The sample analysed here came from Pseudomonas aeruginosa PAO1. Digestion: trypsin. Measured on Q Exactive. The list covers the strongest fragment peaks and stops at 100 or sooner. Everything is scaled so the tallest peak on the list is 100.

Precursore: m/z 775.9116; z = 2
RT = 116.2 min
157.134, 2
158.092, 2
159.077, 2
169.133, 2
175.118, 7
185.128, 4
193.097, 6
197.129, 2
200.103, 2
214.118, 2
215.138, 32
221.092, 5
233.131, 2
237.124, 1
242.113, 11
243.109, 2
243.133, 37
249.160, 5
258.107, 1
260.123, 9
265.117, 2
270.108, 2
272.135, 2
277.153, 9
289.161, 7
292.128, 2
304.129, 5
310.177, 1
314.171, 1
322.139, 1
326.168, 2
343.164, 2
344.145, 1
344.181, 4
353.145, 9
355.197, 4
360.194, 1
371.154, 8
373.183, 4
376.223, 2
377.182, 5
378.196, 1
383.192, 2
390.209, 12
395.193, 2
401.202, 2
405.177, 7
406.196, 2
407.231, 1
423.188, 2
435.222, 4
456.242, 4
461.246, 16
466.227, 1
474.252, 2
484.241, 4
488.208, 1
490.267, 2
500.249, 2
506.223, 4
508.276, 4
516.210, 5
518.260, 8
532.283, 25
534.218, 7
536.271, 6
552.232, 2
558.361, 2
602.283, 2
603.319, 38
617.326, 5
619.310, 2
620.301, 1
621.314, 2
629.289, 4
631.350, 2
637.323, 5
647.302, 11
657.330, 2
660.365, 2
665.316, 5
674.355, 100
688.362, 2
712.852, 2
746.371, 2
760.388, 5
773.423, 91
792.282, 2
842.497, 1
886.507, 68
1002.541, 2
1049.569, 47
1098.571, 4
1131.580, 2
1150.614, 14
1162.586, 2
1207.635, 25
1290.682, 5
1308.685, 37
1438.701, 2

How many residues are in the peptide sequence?
Length: 16 residues.

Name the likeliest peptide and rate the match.
IETGTYLVAAAATGGR [high]

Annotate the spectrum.
y1 +R 175.12
y3 +GG 289.16
y4 +T 390.21
y5 +A 461.25
y6 +A 532.28
y7 +A 603.32
y8 +A 674.36
y9 +V 773.42
y10 +L 886.51
y11 +Y 1049.57
y12 +T 1150.61
y13 +G 1207.64
y14 +T 1308.69
b2 +IE 243.13
b3 +T 344.18
b4 +G 401.20
b6 +TY 665.32
y1-NH3 158.09
y3-NH3 272.14
y4-NH3 373.18
y8-NH3 657.33
y14-H2O 1290.68
b3-H2O 326.17
b4-H2O 383.19
b5-H2O 484.24
b6-H2O 647.30
b7-H2O 760.39
a2 215.14
internal-TG 159.08
internal-AAA 214.12
internal-TY-CO 237.12
internal-TGT-H2O 242.11
internal-YL-CO 249.16
internal-TGT 260.12
internal-TY 265.12
internal-YL 277.15
internal-GTY-H2O 304.13
internal-GTY 322.14
internal-YLV 376.22
internal-TGTY 423.19
internal-GTYL 435.22

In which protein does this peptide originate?
UDP-N-acetylglucosamine 1-carboxyvinyltransferase (murA, Q9HVW7), residues 236 to 251.

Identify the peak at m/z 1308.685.
You are looking at y14 at m/z 1308.685, which corresponds to the last 14 residues (TGTYLVAAAATGGR), charge 1+.